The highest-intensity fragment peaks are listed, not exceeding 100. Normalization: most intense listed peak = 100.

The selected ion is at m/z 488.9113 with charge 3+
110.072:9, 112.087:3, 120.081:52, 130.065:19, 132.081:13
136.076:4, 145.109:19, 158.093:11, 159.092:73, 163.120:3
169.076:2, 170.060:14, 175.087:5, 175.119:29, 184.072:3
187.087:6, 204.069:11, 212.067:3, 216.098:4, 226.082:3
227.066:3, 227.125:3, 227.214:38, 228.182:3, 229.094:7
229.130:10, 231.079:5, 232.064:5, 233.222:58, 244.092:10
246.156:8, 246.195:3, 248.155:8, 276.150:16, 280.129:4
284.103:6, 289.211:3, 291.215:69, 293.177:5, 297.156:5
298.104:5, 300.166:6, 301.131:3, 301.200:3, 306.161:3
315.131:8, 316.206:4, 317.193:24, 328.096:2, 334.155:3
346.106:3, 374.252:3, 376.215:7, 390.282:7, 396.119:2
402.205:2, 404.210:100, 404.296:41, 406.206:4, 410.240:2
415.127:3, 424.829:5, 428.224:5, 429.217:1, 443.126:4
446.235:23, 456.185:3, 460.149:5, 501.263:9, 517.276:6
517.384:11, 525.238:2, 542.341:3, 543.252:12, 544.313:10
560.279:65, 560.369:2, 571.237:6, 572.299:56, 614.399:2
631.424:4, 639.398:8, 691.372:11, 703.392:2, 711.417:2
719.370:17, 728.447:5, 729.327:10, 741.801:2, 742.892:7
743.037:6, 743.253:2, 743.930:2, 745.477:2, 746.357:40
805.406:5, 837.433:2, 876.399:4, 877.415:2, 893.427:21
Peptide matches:
1) (itraq4)-MQPAFWNEAAR [firm, 99%]
Mods: an iTRAQ 4-plex tag on the N-terminus; Precursor error: +1.3 ppm; Bonds covered: 10 of 10; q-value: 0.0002; Stretches of unproven order: none
Interpreted peaks: 404.210 [b2], 159.092 [W immonium], 560.279 [y5], 572.299 [b4], 120.081 [F immonium], 746.357 [y6], 175.119 [y1], 317.193 [y3], 446.235 [y4], 893.427 [y7], 145.109 [tag ion], 719.370 [b5], 276.150 [b1], 543.252 [y5-NH3], 158.093 [y1-NH3], 691.372 [a5], 729.327 [y6-NH3], 244.092 [int. NE], 229.130 [y2-NH3], 501.263 [b3], 315.131 [int. NEA], 246.156 [y2], 248.155 [a1], 376.215 [a2], 300.166 [y3-NH3], 428.224 [y4-H2O], 297.156 [int. QPA], 876.399 [y7-NH3], 216.098 [int. NE-CO], 226.082 [int. NE-H2O], 301.131 [int. WN], 334.155 [int. FW], 306.161 [int. FW-CO], 112.087 [R-NH3 immonium]

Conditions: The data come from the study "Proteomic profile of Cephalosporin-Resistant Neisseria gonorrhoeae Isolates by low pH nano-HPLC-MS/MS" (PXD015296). Origin (species): Neisseria gonorrhoeae. Sample details: material: cells; medium: GC agar; time: 20 h growth; extract: whole-cell lysate, tryptic peptides; itraq channels: reference strain ATCC 49226 (114) and three cephalosporin-resistant clinical isolates (115, 116, 117). Protein cleavage by trypsin. These spectra were measured on Q Exactive.